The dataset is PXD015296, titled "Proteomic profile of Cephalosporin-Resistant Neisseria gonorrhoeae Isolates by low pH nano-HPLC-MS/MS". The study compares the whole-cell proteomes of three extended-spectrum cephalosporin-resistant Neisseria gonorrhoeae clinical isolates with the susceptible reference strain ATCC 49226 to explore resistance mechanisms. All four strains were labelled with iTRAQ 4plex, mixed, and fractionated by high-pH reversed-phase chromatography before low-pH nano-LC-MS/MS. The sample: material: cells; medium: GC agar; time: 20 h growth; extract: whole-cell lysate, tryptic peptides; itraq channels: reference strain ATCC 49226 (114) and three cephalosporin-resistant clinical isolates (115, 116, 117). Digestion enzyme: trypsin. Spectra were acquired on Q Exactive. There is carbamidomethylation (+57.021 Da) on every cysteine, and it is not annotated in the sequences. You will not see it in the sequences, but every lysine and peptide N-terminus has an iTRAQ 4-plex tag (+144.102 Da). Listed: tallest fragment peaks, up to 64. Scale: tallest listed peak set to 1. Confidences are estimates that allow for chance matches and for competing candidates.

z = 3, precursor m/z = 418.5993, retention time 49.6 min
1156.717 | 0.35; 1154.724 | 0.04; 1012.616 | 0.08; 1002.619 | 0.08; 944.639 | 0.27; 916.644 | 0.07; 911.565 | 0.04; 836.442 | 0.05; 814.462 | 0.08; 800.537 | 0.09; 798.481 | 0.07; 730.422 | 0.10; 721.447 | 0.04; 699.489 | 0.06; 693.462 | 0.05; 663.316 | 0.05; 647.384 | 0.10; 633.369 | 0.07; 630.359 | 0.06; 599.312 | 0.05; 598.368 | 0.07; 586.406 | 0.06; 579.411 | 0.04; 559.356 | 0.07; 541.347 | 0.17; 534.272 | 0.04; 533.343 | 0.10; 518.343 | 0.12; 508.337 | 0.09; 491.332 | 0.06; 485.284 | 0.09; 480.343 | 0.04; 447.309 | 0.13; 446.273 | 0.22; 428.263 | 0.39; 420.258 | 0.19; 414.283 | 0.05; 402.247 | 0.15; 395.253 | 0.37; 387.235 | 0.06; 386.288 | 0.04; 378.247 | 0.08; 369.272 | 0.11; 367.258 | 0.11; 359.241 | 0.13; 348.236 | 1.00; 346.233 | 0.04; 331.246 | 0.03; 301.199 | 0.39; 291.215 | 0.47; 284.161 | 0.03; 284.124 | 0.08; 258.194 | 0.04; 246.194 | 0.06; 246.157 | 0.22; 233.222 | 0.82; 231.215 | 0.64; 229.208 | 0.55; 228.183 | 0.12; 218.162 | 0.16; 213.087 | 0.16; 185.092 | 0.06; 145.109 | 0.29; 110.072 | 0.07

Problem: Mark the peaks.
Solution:
ion	m/z
imm(H)	110.07
cleaved tag	145.11
b1	258.19
y1	291.22
a2	367.26
b2	395.25
y2-H2O	402.25
y2	420.26
a3	480.34
b3	508.34
y3	533.34
y4-NH3	630.36
y4	647.38
b5	721.45

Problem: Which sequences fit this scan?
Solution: IHIVNLEK (high, 99%)
Apparently also in the isolation window: TISIIKPDAVGK (4+), giving y2 348.24, b2 359.24, b3 446.27, y4 518.34, b4 559.36, y5 633.37, y6 730.42, b6 944.64, y7 1002.62, b8 1156.72